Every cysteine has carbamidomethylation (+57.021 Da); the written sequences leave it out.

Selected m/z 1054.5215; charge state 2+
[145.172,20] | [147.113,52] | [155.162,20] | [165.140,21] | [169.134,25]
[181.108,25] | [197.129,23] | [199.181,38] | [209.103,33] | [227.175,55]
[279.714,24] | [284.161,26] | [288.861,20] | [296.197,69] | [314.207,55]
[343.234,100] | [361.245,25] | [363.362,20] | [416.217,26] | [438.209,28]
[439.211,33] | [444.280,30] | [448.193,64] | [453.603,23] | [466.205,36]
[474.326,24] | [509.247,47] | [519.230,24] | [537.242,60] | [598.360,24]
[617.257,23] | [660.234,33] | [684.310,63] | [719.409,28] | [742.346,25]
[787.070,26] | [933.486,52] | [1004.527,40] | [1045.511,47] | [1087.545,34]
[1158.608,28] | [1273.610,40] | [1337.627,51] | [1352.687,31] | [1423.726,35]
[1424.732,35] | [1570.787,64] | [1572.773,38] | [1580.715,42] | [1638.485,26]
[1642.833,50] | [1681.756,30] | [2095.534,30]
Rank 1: LLSLTNEDAM[Oxidation]ASNEELTIK
Assignment confidence: very high, 99%
Mods: oxidation on M10; Mass error: -3.3 ppm; Neutral mass: 2107.028 Da; Residues the ladder does not order: N6-E7, D8-M10, S12-E15, T17-I18
Labelled peaks: y1 = 147.113; a2 = 199.181; b2 = 227.175; b3-H2O = 296.197; b3 = 314.207; y3-H2O = 343.234; y3 = 361.245; SLTN internal = 416.217; y4 = 474.326; y8 = 933.486; y9 = 1004.527; prec-H2O++ = 1045.511; y12 = 1337.627; y14 = 1580.715; y15 = 1681.756

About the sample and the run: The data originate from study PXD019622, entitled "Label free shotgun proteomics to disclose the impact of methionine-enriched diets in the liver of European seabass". Organism(s): Dicentrarchus labrax. Recorded for this sample: material: liver; time: 85 days of feeding. Enzymatic digestion was performed using trypsin. Measured on Q Exactive.